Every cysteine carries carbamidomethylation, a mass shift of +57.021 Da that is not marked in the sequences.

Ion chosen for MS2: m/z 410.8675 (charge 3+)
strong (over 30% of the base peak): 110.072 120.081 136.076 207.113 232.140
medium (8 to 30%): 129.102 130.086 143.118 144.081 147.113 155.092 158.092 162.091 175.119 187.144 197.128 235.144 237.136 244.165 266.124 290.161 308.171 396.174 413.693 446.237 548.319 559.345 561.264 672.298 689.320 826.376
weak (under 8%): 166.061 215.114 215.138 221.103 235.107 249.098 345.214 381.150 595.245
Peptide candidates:
#1 SFAVHQDVDGR: high, 99%
Calculated monoisotopic mass: 1229.5789 Da
Mass error: +1.4 ppm
Cleavages seen: 7 of 10
From protein: Ketol-acid reductoisomerase, chloroplastic (At3g58610, Q05758)
Location: 270-280
Organism: Arabidopsis thaliana
Observed mass: 1229.581 Da
What each peak is:
* 110.072 = imm. H
* 120.081 = imm. F
* 158.092 = y1-NH3+
* 175.119 = y1+
* 207.113 = a2+
* 215.114 = y2-NH3+
* 232.140 = y2+
* 235.107 = b2+
* 237.136 = int. VH
* 266.124 = int. HQ
* 308.171 = int. AVH
* 381.150 = int. HQD
* 413.693 = y7++
* 446.237 = y4+
* 561.264 = y5+
* 672.298 = y6-NH3+
* 689.320 = y6+
* 826.376 = y7+

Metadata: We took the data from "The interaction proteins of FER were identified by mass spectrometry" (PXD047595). The sample derives from Arabidopsis thaliana. enzyme=trypsin. Instrument and fragmentation method: Q Exactive Plus, HCD.